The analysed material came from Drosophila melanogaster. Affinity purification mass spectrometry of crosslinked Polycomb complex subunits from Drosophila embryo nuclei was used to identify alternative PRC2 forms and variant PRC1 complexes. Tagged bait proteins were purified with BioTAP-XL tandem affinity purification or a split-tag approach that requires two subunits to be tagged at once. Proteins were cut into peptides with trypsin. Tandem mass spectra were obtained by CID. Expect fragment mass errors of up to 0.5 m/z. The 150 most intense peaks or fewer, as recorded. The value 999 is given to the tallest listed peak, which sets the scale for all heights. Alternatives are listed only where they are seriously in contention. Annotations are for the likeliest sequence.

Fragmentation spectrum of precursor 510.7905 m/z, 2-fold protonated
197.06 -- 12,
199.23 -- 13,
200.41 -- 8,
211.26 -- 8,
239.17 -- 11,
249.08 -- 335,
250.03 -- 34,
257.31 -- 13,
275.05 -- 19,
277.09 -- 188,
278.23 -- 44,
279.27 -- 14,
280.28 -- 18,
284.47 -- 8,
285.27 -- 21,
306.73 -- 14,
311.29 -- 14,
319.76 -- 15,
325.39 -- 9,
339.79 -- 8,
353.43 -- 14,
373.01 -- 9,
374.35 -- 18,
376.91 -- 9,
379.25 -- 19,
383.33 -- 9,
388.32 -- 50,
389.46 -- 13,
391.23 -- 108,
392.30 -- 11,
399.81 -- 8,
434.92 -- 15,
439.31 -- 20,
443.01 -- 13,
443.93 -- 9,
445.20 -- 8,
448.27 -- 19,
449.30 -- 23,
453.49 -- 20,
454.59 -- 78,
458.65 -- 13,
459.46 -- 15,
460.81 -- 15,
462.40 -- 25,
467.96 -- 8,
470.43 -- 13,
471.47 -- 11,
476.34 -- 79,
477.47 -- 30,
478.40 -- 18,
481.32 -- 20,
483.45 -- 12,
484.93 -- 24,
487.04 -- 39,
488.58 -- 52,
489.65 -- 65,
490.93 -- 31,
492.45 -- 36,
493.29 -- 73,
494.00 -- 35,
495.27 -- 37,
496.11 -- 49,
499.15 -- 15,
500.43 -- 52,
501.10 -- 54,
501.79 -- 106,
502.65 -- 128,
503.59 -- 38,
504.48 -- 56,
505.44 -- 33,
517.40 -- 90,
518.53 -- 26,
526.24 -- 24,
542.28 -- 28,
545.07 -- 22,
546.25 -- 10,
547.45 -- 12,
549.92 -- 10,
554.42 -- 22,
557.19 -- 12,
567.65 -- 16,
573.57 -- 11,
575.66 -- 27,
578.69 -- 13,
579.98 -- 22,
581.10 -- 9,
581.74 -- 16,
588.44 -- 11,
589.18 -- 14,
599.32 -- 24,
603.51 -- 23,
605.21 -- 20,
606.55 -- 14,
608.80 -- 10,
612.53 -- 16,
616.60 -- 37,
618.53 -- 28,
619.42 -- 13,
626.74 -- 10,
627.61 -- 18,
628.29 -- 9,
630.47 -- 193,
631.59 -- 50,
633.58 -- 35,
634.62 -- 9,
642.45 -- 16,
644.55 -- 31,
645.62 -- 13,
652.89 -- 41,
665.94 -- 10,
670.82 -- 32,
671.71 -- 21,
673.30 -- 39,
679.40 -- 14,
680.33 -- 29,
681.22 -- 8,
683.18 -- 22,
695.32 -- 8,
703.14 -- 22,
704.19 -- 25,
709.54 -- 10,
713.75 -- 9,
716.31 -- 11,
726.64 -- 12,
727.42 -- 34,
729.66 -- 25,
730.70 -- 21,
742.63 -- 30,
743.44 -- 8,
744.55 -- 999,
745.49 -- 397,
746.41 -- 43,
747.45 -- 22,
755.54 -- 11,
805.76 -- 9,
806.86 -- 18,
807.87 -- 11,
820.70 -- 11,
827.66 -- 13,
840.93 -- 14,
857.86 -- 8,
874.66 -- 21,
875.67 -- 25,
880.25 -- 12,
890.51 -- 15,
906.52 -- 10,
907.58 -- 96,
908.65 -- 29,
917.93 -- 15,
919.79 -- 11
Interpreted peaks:
388.32	y3 +IQK
517.40	y4 +E
630.47	y5 +I
744.55	y6 +N
907.58	y7 +Y
277.09	b2 +IY
391.23	b3 +N
504.48	b4 +I
874.66	b7 +EIQ
249.08	a2
501.79	precursor-H2O^2
502.65	precursor-NH3^2
389.46	y3 M+1
392.30	b3 M+1
518.53	y4 M+1
631.59	y5 M+1
745.49	y6 M+1
908.65	y7 M+1
Peptide call: IYNIEIQK (0.99)
Modified residues: none
Cleavages seen: 6 of 7
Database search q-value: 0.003